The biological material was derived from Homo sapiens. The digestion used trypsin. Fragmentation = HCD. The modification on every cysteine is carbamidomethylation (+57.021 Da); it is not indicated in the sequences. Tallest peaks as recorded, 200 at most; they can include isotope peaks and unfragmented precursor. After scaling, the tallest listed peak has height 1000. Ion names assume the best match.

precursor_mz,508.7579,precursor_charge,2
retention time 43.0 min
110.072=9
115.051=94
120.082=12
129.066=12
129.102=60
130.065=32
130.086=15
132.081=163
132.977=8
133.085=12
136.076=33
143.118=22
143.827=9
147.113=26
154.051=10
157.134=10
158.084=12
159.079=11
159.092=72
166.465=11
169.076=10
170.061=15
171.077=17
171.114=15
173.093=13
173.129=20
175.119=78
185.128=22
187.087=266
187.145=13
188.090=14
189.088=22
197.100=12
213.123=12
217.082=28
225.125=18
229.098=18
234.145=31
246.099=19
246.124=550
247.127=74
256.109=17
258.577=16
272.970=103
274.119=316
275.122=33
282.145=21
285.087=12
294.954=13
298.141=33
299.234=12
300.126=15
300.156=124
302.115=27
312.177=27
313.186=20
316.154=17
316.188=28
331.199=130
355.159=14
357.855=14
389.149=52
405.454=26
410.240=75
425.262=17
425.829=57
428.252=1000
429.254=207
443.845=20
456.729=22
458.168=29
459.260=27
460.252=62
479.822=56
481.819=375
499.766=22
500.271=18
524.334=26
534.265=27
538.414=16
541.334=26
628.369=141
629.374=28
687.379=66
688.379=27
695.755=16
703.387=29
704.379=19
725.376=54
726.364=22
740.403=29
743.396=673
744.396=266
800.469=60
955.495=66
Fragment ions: 147.113 = y1 +K, 234.145 = y2 +S, 331.199 = y3 +P, 428.252 = y4 +P, 541.334 = y5 +L, 628.369 = y6 +S, 743.396 = y7 +D, 274.119 = b2 +SW, 389.149 = b3 +D, 129.102 = y1-H2O, 130.086 = y1-NH3, 313.186 = y3-H2O, 410.240 = y4-H2O, 726.364 = y7-NH3, 456.729 = y8-NH3++, 256.109 = b2-H2O, 458.168 = b4-H2O, 246.124 = a2, 282.145 = internal PPS, 298.141 = internal DSL-H2O, 302.115 = internal WD, 316.154 = internal DSL, 159.092 = W immonium, 247.127 = a2 isotope, 275.122 = b2 isotope, 429.254 = y4 isotope, 629.374 = y6 isotope, 744.396 = y7 isotope
ID: SWDSLPPSK (0.99)
Modified residues: none | Theoretical neutral mass: 1015.4975 Da | Explained intensity: 61% | Bond coverage: 7 of 8 | Taxon: Homo sapiens | Neutral mass: 1015.501 Da